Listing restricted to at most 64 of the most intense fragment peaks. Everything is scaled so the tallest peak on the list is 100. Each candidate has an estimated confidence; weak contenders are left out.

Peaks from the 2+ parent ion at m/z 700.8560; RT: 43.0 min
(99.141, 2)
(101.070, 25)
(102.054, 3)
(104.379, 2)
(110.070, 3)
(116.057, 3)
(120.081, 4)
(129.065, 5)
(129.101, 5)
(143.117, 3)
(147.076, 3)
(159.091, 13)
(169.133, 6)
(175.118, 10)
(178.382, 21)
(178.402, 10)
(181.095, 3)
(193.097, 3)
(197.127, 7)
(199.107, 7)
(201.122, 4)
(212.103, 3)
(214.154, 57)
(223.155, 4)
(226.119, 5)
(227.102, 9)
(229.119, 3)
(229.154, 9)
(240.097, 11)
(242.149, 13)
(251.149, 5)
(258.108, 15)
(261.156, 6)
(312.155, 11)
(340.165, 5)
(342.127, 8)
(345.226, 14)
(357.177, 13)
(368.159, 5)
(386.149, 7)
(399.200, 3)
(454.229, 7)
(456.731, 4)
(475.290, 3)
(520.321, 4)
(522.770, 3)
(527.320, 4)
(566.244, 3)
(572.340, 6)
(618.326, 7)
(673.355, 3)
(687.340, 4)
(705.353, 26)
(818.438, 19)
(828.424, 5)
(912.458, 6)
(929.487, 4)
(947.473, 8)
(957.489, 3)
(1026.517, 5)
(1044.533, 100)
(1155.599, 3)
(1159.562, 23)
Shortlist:
1) (cam)-ALDPEISSGEGLR (0.85)
Modified residues: carbamidomethylation on the N-terminus; Calculated mass: 1399.6943 Da; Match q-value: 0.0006; Protein match: Desmocollin-1 (DSC1, Q08554); Species: Homo sapiens; Neutral mass: 1399.697 Da
Labelled peaks: 101.07 (a1); 102.05 (immonium E); 129.07 (b1); 175.12 (y1); 199.11 (int. PE-CO); 201.12 (int. IS); 214.15 (a2); 227.10 (int. PE); 229.12 (int. LD); 242.15 (b2); 342.13 (int. DPE); 345.23 (y3); 357.18 (b3); 454.23 (b4); 522.77 (y10 2+); 618.33 (y6); 687.34 (y7-H2O); 705.35 (y7); 818.44 (y8); 947.47 (y9); 1026.52 (y10-H2O); 1044.53 (y10); 1159.56 (y11)

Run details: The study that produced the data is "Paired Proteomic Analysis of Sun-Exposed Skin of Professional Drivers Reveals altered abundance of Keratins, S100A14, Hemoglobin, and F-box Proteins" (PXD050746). Sample origin: Homo sapiens. The sample: material: facial skin (microdermabrasion sample). Proteolysis was carried out with trypsin. Mass spectrometer Orbitrap Fusion Lumos, fragmentation HCD.